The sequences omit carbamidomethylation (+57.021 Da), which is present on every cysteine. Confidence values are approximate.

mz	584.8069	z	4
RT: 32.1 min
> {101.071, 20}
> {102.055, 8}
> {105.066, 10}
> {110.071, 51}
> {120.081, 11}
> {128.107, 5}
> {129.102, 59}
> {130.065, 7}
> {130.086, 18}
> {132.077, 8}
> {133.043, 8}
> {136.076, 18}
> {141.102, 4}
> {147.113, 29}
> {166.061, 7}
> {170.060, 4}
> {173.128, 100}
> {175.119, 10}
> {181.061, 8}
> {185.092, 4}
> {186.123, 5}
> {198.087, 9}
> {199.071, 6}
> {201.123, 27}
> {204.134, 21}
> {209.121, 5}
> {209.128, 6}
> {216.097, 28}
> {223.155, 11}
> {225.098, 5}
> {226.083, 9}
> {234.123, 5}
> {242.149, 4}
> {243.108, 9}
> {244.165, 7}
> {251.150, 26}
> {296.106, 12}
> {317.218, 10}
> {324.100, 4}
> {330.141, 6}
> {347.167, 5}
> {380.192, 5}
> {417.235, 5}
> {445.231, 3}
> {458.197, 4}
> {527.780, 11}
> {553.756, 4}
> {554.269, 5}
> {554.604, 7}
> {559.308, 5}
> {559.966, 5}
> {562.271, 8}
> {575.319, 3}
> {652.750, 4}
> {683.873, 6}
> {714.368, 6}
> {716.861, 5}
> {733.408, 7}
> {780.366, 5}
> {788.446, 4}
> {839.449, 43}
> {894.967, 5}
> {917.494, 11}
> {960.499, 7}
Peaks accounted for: 147.113 y1; 317.218 y3; 683.873 y13 2+; 733.408 y14 2+; 839.449 y16 2+; 559.966 y16 3+; 960.499 y18 2+; 201.123 b2; 129.102 y1-H2O; 130.086 y1-NH3; 894.967 y17-NH3 2+; 173.128 a2; 330.141 int. SQN; 458.197 int. SQNQ; 101.071 imm(Q); 110.071 imm(H)
Possible sequences:
1. TVSQNQPDVSHTSRPSPSIAVK isolated at M+1 90%
Modifications: none; Elemental formula: C98H163N31O35; Calculated monoisotopic mass: 2334.1928 Da; Bonds covered: 7 of 21; Protein: Zinc finger and BTB domain-containing protein 21 (ZBTB21, Q9ULJ3); Position in protein: 162-183; Species: Homo sapiens

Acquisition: Sample organism: Homo sapiens. The sample: method: strong cation exchange fractionation; extract: strong cation exchange peptide fraction; fraction: SCX fraction X. enzyme=trypsin. Which fragmentation method? HCD.